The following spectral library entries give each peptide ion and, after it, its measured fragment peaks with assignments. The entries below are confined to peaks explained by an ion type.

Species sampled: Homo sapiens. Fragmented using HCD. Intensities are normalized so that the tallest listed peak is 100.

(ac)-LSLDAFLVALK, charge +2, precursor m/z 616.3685
156.102 44 b1
187.072 10 int(DA)
219.114 14 int(AF)
225.124 33 b2-18
229.117 8 int(LD)
233.164 7 int(FL-28)
243.134 50 b2
260.196 44 y2
261.160 20 int(FL)
284.196 22 int(LVA)
300.156 7 int(LDA)
316.151 59 int(SLD)
331.234 69 y3
332.196 26 int(AFL)
334.140 71 int(DAF)
338.207 7 b3-18
387.187 7 int(SLDA)
430.304 39 y4
431.262 8 int(AFLV)
447.223 55 int(LDAF)
453.233 10 b4-18
471.244 26 b4
542.280 23 b5
543.385 20 y5
671.348 7 b6-18
690.456 29 y6
761.496 45 y7
876.520 100 y8
989.596 9 y9
1076.627 25 y10
Probability: 99%

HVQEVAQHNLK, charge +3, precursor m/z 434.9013
101.071 17 Q immonium
102.055 20 E immonium
110.071 100 H immonium
129.102 19 y1-18
130.086 13 y1-17
147.112 16 y1
209.139 32 a2
228.134 8 int(VQ)
237.134 39 b2
247.620 5 b4^2
252.108 13 int(HN)
258.107 5 int(QE)
311.666 9 y5-17^2
347.181 23 b3-18
355.700 11 y6^2
357.174 8 int(VQE)
365.192 26 b3
374.239 13 y3
429.227 6 prec-17^3
451.202 5 int(AQHN)
465.232 10 b8^2
494.234 81 b4
511.298 24 y4
522.254 16 b9^2
525.272 11 y9-17^2
593.303 21 b5
622.333 13 y5-17
639.355 7 y5
664.341 10 b6
693.362 6 y6-17
710.394 28 y6
Probability: 99%